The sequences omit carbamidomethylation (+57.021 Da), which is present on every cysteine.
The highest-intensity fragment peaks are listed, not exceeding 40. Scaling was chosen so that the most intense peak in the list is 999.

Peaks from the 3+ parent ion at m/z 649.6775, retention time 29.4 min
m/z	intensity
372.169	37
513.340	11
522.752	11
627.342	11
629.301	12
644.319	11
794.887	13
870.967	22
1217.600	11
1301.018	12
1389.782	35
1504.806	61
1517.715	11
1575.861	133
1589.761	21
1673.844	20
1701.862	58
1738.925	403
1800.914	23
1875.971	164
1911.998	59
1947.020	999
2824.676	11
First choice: AHYADLSERPFFPGLVK
Probability: 99%
Modifications: none; Formula: C92H135N23O24; Monoisotopic mass: 1946.0050 Da; Precursor error: +2.9 ppm; Intensity explained: 92%; Backbone bonds with an ion: 10 of 16; Neutral mass: 1946.011 Da
Peak identities:
mz,ion
1947.020,precursor
1738.925,y(15)
1875.971,y(16)
1575.861,y(14)
1504.806,y(13)
1701.862,b(15)
372.169,b(3)
1389.782,y(12)
1800.914,b(16)
1673.844,a(15)
794.887,b(14)^2
513.340,y(5)
644.319,b(11)^2

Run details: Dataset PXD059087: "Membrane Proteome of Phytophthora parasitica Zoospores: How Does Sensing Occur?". Source organism: Phytophthora nicotianae. Sample conditions: material: zoospore flagella membrane fraction; time: zoospore stage; medium: V8 liquid medium, then 2% water agar for 7 days, zoospores released in water; extract: membrane-enriched (Mem-PER), SDS-PAGE gel band in-gel tryptic digest. Digestion was done with trypsin. MS instrument: timsTOF Pro.